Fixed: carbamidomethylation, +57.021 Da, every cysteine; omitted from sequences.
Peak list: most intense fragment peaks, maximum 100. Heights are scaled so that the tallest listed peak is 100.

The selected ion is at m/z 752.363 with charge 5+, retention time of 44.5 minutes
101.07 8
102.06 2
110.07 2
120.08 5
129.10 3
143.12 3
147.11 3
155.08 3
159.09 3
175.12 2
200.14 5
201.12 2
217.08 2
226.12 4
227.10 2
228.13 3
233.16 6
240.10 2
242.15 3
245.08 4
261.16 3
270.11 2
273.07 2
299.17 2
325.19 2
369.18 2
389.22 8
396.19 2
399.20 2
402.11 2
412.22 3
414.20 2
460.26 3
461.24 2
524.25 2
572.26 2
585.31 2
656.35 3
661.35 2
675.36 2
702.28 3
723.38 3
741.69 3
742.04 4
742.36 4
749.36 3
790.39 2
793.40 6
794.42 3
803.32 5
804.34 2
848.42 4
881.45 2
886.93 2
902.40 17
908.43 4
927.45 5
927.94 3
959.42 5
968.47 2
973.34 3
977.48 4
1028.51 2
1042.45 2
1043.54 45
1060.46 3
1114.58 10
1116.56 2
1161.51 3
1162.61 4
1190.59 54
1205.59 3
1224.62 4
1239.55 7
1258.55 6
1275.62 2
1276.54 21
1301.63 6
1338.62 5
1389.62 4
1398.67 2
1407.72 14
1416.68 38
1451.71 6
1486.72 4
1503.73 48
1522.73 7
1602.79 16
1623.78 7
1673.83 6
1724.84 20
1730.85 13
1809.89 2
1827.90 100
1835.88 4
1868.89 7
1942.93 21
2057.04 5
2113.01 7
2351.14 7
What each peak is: 101.07 -> Imm-Q | 102.06 -> Imm-E | 110.07 -> Imm-H | 155.08 -> internal PG | 159.09 -> Imm-W | 175.12 -> y1 | 201.12 -> internal TV | 217.08 -> internal TD | 226.12 -> internal PGA | 227.10 -> internal PE | 228.13 -> internal GAV | 242.15 -> internal LQ | 245.08 -> internal DE | 270.11 -> internal DPG | 299.17 -> internal QGI | 325.19 -> internal PGAV | 412.22 -> internal EPGK | 414.20 -> internal QGID | 572.26 -> b10-H2O^2 | 585.31 -> y6 | 656.35 -> y7 | 702.28 -> b5 | 790.39 -> y24^3 | 793.40 -> y8 | 803.32 -> b6 | 902.40 -> b7 | 908.43 -> y9 | 959.42 -> b8 | 1028.51 -> y21^2 | 1042.45 -> b9-H2O | 1060.46 -> b9 | 1161.51 -> b10 | 1190.59 -> y12 | 1276.54 -> b11 | 1301.63 -> y13-H2O | 1389.62 -> b12 | 1416.68 -> y14 | 1503.73 -> y15 | 1602.79 -> y16 | 1673.83 -> y17 | 1730.85 -> y18 | 1809.89 -> y19-H2O | 1827.90 -> y19 | 1942.93 -> y20 | 2351.14 -> y24-H2O
Call: DWRDETVGTTDLQQGIDPGAVSPEPGKDHAAQGPGR
Match probability: 99%
Modifications: none | Chemical formula: C158H245N49O58 | From protein: Myosin light chain kinase 3 (Mylk3, Q3UIZ8) | Taxon: Mus musculus | Observed mass: 3756.779 Da

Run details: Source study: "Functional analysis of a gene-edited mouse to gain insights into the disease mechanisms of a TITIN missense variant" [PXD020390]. The biological source of the sample is Mus musculus. Sample details: material: heart. Proteins were cut into peptides with trypsin. Instrument for these spectra: Q Exactive.